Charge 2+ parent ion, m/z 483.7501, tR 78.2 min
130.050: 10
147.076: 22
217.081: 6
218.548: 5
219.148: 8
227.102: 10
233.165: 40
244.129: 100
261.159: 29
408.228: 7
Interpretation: LFFVSEPQ (confidence 99%)
Theoretical neutral mass: 965.4858 Da
Precursor error: -0.2 ppm
Explained intensity: 95%
Bonds covered: 4 of 7
Species: Mus musculus
Residues whose order the peaks leave open: L1-F2, V4-E6
Annotated peaks: y1 at 147.076, y2 at 244.129, b2 at 261.159, b3 at 408.228, y1-NH3 at 130.050, y2-NH3 at 227.102, a2 at 233.165, internal-SE at 217.081

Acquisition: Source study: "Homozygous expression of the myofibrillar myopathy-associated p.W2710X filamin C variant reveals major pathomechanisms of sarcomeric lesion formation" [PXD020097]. The sample material stems from Mus musculus. Sample details: material: soleus muscle fiber sarcoplasm, laser-microdissected; extract: tryptic digest. Digestion was done with trypsin. Run on Q Exactive.